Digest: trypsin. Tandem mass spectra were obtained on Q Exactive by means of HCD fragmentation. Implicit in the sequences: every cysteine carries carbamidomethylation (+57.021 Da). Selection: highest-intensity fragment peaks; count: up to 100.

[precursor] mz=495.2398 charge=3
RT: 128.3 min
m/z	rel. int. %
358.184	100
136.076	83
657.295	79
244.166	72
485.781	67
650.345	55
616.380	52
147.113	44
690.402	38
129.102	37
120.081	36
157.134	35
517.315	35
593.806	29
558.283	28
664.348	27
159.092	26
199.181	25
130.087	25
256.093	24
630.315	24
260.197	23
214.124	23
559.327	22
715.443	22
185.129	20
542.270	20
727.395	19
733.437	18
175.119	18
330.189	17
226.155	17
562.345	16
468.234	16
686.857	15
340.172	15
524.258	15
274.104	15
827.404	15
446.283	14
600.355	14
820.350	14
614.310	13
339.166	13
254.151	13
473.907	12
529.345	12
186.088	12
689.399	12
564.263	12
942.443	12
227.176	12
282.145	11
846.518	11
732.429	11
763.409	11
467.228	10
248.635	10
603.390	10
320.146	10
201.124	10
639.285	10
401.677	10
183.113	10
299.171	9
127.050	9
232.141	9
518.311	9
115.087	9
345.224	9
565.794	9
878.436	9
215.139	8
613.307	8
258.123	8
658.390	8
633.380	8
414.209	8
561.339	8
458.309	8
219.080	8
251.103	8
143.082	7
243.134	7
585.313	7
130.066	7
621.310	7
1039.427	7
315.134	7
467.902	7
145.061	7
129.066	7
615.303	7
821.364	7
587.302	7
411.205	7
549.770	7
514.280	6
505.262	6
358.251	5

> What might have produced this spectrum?
RGGSPSDYM[Oxidation]AWLK - confident, 99%

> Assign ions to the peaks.
- y1, 147.113
- y2, 260.197
- y3, 446.283
- y4, 517.315
- y5, 664.348
- y6, 827.404
- y6++, 414.209
- y7, 942.443
- b4, 358.184
- b6, 542.270
- b7, 657.295
- b8, 820.350
- y1-H2O, 129.102
- y1-NH3, 130.087
- y5-CH4SO, 600.355
- y7-CH4SO, 878.436
- b4-H2O, 340.172
- b6-H2O, 524.258
- b7-H2O, 639.285
- b7-H2O++, 320.146
- b8-H2O++, 401.677
- a4, 330.189
- precursor-CH4SO+++, 473.907
- immonium Y, 136.076
- immonium W, 159.092

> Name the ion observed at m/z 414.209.
The m/z 414.209 peak is y6++, meaning the last 6 residues (YMAWLK), charge 2+.

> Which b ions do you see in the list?
b4, b6, b7 and b8.

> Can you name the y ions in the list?
y1, y2, y3, y4, y5, y6 and y7.

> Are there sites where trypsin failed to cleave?
1 missed: after R1.